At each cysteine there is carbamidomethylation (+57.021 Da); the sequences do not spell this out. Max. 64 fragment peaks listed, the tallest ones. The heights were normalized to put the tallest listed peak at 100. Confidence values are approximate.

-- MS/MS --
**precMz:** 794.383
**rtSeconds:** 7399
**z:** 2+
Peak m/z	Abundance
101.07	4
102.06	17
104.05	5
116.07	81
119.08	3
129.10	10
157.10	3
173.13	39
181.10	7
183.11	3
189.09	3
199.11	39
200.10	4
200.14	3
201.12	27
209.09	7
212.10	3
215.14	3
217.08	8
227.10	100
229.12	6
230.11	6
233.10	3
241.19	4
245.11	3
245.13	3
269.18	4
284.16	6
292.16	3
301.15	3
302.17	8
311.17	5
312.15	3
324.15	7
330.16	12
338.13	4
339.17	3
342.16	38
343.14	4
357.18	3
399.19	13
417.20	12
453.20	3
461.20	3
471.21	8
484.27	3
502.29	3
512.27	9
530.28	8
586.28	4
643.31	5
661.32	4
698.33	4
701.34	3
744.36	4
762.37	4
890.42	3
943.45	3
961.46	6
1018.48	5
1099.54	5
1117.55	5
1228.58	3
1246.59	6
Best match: SITDLMTQAGVEPEP, 0.99
Molecular formula: C67H110N16O26S | Theoretical neutral mass: 1586.7498 Da | Explained intensity: 85% | Bonds covered: 13 of 14 | Precursor neutral mass: 1586.751 Da | Order taken from the database: S1-I2
Ions assigned:
227.10,y2-H2O
116.07,y1
173.13,a2
342.16,y3
201.12,b2
102.06,immonium E
399.19,b4-H2O
330.16,int. ITD
417.20,b4
129.10,int. GV-CO
512.27,b5-H2O
471.21,y4
530.28,b5
302.17,b3
217.08,int. TD
324.15,y3-H2O
961.46,b9
230.11,int. TQ
1246.59,b12
284.16,b3-H2O
229.12,int. DL
643.31,b6-H2O
1018.48,b10
1117.55,b11
104.05,immonium M
1099.54,b11-H2O
698.33,y7
762.37,b7
200.10,int. QA
744.36,b7-H2O
661.32,b6
101.07,immonium Q
1228.58,b12-H2O
301.15,int. TQA
245.11,y2
233.10,int. MT
943.45,b9-H2O
890.42,b8
183.11,b2-H2O
312.15,int. ITD-H2O
502.29,a5
461.20,int. TDLM
157.10,int. GV
245.13,int. LM
453.20,y4-H2O
212.10,int. TQ-H2O
357.18,int. AGVE
189.09,int. TD-CO
215.14,int. IT

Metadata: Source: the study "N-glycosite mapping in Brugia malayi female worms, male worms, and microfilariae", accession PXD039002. The sample analysed here came from Brugia malayi. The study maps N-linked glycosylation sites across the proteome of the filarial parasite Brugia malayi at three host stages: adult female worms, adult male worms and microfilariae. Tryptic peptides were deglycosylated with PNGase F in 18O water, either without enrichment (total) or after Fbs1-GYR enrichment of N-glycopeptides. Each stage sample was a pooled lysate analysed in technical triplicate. Conditions of this sample: material: whole worms; time: adult male; treatment: PNGase F deglycosylation in 18O water; extract: total tryptic peptides (no enrichment). Proteins were digested with trypsin. Mass spectrometer used: Q Exactive.